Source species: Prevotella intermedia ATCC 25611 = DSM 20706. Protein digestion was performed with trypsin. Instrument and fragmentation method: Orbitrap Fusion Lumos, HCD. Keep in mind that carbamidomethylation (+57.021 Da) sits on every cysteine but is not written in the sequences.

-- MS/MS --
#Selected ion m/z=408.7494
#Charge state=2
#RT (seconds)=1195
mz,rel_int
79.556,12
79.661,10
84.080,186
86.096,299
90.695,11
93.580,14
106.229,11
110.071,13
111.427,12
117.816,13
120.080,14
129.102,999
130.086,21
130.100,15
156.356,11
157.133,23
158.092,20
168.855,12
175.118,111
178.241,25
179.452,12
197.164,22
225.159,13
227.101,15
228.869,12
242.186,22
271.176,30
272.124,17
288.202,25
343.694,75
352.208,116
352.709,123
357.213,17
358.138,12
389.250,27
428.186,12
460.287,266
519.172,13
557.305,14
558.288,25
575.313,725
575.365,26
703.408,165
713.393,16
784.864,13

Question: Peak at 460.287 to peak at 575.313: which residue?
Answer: The distance between the peaks is 115.026, which fits the residue mass of aspartate (D), 115.027.

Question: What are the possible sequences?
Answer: IKDATLR
Confidence in the match: 0.99

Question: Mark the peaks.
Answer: 575.313 = y5 | 86.096 = immonium L/I | 460.287 = y4 | 84.080 = immonium K-NH3 | 703.408 = y6 | 352.208 = y6^2 | 175.118 = y1 | 343.694 = y6-NH3^2 | 271.176 = y2-NH3 | 389.250 = y3 | 288.202 = y2 | 558.288 = y5-NH3 | 242.186 = b2 | 158.092 = y1-NH3 | 357.213 = b3 | 557.305 = y5-H2O | 225.159 = b2-NH3

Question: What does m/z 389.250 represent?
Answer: m/z 389.250 is labelled y3, which refers to the last 3 residues (TLR), charge 1+.

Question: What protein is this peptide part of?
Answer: DNA mimic protein DMP19 C-terminal domain-containing protein (CTM58_13315, A0A2M8TPX7), residues 6 to 12 (shared; other genes: 6).

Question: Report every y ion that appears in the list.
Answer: y1, y2, y3, y4, y5 and y6.

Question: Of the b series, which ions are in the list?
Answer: b2 and b3.